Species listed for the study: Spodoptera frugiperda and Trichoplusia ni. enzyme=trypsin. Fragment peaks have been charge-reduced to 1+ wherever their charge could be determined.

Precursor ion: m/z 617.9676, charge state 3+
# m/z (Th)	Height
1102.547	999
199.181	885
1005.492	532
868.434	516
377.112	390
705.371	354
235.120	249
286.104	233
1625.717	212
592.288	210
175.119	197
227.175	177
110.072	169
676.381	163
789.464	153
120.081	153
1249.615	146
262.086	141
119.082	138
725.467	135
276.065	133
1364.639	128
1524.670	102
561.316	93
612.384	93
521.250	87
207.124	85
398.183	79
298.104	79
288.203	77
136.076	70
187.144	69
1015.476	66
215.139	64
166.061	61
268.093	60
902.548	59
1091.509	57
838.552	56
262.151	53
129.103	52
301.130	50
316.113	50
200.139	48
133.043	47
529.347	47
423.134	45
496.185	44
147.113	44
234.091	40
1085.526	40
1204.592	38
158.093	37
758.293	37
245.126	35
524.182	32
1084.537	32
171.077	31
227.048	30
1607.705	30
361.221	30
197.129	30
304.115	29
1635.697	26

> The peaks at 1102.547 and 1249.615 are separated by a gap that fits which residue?
Observed difference: 147.068. Matching residue: phenylalanine (F). Residue mass: 147.068.

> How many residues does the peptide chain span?
A total of 15 residues.

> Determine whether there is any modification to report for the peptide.
Yes: carbamidomethylation on C4 and carbamidomethylation on C12.

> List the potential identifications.
IITC(cam)DFPHYLAC(cam)VSR
Confidence: 99%

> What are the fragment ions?
175.119 -> y1 | 262.151 -> y2 | 361.221 -> y3 | 521.250 -> y4 | 592.288 -> y5 | 705.371 -> y6 | 868.434 -> y7 | 1005.492 -> y8 | 1102.547 -> y9 | 1249.615 -> y10 | 1364.639 -> y11 | 1524.670 -> y12 | 1625.717 -> y13 | 227.175 -> b2 | 158.093 -> y1-NH3 | 245.126 -> y2-NH3 | 1084.537 -> y9-H2O | 1085.526 -> y9-NH3 | 1607.705 -> y13-H2O | 199.181 -> a2 | 187.144 -> int. IT-CO | 197.129 -> int. IT-H2O | 207.124 -> int. PH-CO | 215.139 -> int. IT | 234.091 -> int. TC(cam)-CO | 235.120 -> int. PH | 262.086 -> int. TC(cam) | 276.065 -> int. C(cam)D | 301.130 -> int. HY | 377.112 -> int. TC(cam)D | 398.183 -> int. PHY | 423.134 -> int. C(cam)DF | 524.182 -> int. TC(cam)DF | 110.072 -> immonium H | 120.081 -> immonium F | 133.043 -> immonium C(cam) | 136.076 -> immonium Y

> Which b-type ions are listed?
b2.